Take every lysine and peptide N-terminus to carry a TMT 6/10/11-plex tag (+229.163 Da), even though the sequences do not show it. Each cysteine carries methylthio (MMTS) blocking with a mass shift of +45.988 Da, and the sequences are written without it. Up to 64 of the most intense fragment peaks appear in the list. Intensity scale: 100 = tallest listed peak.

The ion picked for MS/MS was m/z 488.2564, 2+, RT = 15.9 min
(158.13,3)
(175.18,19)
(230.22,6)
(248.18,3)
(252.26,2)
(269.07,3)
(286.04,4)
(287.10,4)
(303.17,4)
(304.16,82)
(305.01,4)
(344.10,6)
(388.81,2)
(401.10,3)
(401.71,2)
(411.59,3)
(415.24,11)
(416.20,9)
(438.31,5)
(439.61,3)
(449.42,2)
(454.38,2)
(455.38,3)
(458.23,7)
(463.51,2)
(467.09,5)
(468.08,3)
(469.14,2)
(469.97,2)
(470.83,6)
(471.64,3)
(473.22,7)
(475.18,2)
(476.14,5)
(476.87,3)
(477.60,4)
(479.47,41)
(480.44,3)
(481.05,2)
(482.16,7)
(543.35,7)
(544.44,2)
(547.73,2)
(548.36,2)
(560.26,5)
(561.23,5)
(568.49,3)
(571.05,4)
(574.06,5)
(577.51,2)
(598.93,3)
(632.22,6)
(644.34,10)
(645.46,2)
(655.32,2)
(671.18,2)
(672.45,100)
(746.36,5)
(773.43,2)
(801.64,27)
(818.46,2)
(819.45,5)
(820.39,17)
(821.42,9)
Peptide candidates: {"NAAGEER": "very likely, 90%"}
PTMs: only the fixed ones | Molecular formula: C36[13C]4H67N12[15N]O15 | Calculated mass: 974.4984 Da | Explained intensity: 62% | Backbone bonds with an ion: 4 of 6 | From protein: Hemicentin-1 (HMCN1, Q96RW7) | Protein's organism: Homo sapiens | Residues whose order the peaks leave open: A3-E5
Labelled peaks: 158.13: y1-NH3; 175.18: y1; 304.16: y2; 344.10: b1; 415.24: b2; 458.23: a3; 473.22: y4-NH3; 479.47: p-H2O(2+); 632.22: y6; 644.34: a5; 655.32: b5-NH3; 672.45: b5; 801.64: b6

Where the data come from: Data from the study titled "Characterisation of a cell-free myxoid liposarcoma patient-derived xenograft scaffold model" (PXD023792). Organism of origin: Homo sapiens. The sample: material: decellularised tumour scaffold; clinical group: myxoid liposarcoma. Proteins were digested with trypsin. Instrument used: Orbitrap Fusion. Fragmentation used: CID. MS2 resolution: low (0.5 m/z tolerance).